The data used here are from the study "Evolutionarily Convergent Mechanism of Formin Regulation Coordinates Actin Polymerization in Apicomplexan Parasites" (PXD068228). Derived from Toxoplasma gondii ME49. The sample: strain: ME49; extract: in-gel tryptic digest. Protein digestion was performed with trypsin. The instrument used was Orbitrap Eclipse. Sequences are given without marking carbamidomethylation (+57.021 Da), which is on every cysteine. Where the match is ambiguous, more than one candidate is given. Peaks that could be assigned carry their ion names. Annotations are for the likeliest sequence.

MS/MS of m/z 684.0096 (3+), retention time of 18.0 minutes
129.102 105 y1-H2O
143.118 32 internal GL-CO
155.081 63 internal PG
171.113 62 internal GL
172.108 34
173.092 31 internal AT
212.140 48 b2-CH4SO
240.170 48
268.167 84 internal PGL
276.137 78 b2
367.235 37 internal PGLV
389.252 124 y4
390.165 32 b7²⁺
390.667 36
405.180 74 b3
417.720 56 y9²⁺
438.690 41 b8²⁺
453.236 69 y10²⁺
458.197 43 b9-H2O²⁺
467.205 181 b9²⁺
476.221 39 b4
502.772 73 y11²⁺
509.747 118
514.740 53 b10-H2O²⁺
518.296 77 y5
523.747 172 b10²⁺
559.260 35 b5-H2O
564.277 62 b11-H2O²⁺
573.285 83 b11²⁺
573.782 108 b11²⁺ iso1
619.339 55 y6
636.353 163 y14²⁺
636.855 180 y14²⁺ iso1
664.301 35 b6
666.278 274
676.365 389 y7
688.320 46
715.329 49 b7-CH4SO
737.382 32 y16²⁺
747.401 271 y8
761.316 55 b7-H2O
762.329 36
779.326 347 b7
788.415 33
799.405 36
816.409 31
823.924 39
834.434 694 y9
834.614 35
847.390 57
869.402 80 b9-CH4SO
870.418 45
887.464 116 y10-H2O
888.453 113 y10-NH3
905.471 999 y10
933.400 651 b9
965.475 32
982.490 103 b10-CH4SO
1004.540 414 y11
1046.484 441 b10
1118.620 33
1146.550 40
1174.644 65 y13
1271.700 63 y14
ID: M(ox)KEATSDPGLVASAGTEGGKK (almost certain)
Modifications: oxidation on M1; Calculated monoisotopic mass: 2049.0048 Da; Matched intensity: 88%; Protein: rRNA pseudouridine synthase (TGME49_214210, A0A125YRK1); Protein positions: 1-21; Protein's organism: Toxoplasma gondii; Precursor neutral mass: 2049.007 Da; Residues the ladder does not order: M1-K2, G18-K21